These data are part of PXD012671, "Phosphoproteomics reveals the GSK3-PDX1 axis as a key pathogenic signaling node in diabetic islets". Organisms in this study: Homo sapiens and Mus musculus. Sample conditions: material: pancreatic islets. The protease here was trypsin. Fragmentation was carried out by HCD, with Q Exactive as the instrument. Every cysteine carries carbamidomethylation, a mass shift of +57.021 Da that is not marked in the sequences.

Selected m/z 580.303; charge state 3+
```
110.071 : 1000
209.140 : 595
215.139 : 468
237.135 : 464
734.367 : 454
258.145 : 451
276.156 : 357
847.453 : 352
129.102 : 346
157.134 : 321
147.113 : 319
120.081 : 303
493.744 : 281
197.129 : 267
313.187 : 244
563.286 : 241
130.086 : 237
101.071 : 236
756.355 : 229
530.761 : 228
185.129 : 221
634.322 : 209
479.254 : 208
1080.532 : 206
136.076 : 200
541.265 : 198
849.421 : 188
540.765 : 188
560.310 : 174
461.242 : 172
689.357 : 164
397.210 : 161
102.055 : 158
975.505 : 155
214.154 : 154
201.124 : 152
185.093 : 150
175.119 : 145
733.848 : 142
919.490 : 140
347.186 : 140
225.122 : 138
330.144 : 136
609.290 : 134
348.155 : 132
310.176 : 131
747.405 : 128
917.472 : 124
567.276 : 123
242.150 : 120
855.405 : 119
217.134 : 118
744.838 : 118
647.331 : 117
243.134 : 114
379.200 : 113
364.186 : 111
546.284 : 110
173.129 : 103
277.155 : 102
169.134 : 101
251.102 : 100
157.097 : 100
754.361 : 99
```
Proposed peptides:
1. PSYLVVPQTGFHHEK: 0.99
Modified residues: none
Elemental formula: C81H119N21O22
Monoisotopic mass: 1737.8839 Da
Intensity explained: 39%
Bond coverage: 9 of 14
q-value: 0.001
Stretches of unproven order: P1-S2, P7-Q8, G10-H13
Labelled peaks: 147.113: y1; 276.156: y2; 754.361: y6; 855.405: y7; 1080.532: y9; 540.765: y9^2; 185.093: b2; 348.155: b3; 461.242: b4; 560.310: b5; 129.102: y1-H2O; 130.086: y1-NH3; 258.145: y2-H2O; 330.144: b3-H2O; 157.097: a2; 364.186: int(SYL); 101.071: Q immonium; 102.055: E immonium; 110.071: H immonium; 120.081: F immonium; 136.076: Y immonium; 541.265: y9^2 iso1